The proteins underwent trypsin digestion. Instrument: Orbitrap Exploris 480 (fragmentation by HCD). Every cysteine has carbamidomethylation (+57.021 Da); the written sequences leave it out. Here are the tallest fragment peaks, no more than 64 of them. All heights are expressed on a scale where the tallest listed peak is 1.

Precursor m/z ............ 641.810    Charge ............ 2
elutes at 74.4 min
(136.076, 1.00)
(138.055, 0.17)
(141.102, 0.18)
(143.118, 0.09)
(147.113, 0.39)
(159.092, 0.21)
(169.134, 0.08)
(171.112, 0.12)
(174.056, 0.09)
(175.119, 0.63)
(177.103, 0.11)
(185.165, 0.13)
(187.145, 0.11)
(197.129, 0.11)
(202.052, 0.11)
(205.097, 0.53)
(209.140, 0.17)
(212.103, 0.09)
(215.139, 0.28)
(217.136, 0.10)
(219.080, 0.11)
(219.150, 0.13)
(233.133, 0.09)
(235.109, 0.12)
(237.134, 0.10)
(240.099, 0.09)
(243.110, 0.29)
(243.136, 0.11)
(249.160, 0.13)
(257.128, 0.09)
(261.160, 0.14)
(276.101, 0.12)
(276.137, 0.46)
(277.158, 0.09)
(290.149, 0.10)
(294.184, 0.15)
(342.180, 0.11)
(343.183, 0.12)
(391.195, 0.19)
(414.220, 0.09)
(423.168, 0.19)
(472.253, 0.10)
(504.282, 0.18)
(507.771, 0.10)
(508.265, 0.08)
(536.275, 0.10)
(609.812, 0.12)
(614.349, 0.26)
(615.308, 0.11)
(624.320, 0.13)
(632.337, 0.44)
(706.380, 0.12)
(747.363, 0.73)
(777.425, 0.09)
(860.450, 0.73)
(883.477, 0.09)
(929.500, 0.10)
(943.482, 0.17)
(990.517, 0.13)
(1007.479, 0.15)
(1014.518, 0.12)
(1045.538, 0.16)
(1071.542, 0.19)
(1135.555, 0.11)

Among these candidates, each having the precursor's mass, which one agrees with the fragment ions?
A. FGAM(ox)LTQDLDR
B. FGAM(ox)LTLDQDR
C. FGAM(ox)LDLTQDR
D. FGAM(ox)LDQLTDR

(D)
Matched ions (b and y): 9 for A, 9 for B, 10 for C and 12 for D.

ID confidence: 0.99
Marked peaks: y1 175.119, y2 290.149, y3 391.195, y4 504.282, y5 632.337, y6 747.363, y7 860.450, y8 1007.479, y10 1135.555, b2 205.097, b3 276.137, b4 423.168, y5-NH3 615.308, y8-CH4SO 943.482, y9-CH4SO 1014.518, y10-CH4SO 1071.542, b5-CH4SO 472.253, a2 177.103, precursor-CH4SO 2+ 609.812, internal-GAM(ox) 276.101